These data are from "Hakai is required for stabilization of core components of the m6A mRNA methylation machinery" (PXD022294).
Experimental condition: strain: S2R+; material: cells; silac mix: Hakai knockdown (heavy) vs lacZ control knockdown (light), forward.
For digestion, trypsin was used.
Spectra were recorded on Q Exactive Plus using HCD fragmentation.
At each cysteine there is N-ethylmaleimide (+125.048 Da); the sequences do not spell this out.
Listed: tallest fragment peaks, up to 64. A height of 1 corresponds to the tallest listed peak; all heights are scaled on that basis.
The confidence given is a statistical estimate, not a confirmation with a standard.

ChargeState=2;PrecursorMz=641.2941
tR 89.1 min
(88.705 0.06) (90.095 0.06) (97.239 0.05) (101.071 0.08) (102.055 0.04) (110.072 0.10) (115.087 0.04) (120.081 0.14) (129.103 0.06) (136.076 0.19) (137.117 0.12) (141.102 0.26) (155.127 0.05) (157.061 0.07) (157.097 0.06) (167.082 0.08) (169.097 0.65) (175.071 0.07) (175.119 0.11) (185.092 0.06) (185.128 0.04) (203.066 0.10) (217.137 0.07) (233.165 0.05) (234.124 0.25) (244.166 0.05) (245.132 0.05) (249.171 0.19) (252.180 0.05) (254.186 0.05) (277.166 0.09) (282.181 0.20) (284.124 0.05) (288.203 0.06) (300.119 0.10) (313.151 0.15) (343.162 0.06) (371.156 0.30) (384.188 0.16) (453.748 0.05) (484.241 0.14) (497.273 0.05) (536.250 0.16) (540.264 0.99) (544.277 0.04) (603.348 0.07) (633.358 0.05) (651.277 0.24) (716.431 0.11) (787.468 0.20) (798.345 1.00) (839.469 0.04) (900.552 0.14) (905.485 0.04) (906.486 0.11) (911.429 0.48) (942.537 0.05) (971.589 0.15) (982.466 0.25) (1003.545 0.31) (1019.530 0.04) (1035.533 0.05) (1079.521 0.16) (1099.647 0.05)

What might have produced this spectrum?
SDPAIFDMTER, probability 99%

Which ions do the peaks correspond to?
175.119 -> y1, 536.250 -> y4, 651.277 -> y5, 798.345 -> y6, 911.429 -> y7, 982.466 -> y8, 1079.521 -> y9, 540.264 -> y9++, 203.066 -> b2, 300.119 -> b3, 371.156 -> b4, 484.241 -> b5, 175.071 -> a2, 343.162 -> a4, 141.102 -> internal PA-CO, 169.097 -> internal PA, 185.128 -> internal AI, 282.181 -> internal PAI, 284.124 -> internal DPA, 544.277 -> internal PAIFD, 102.055 -> imm(E), 120.081 -> imm(F)

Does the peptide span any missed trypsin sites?
Zero.